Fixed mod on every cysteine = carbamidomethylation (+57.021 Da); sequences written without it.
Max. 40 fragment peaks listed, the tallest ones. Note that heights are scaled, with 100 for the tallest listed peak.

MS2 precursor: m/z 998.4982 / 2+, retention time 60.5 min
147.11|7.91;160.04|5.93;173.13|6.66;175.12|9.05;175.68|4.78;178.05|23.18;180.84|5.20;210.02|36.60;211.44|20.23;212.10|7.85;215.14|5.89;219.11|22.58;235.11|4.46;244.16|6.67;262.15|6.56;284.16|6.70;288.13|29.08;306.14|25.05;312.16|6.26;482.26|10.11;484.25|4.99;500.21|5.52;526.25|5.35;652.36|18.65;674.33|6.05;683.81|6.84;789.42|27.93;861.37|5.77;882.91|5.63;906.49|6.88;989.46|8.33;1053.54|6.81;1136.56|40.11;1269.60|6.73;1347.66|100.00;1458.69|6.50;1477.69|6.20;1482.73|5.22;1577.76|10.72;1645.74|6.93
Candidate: FASLTEPNPSYHGISFTK, 0.99
Theoretical neutral mass: 1994.9738 Da
Precursor mass error: +4.0 ppm
Intensity explained: 61%
Backbone bonds with an ion: 9 of 17
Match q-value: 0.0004
Precursor neutral mass: 1994.982 Da
Residues the ladder does not order: F1-A2, T5-E6, P7-N8, P9-Y11, G13-I14, S15-T17
Fragment assignments: y1 (147.11), y4 (482.26), y6 (652.36), y7 (789.42), y10 (1136.56), y12 (1347.66), y12²⁺ (674.33), y14 (1577.76), b2 (219.11), b3 (306.14), y13-H2O (1458.69), b3-H2O (288.13), p-H2O²⁺ (989.46), PN internal (212.10), LT internal (215.14), SF internal (235.11)

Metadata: Proteins were digested with trypsin. Spectrometer: Q Exactive HF.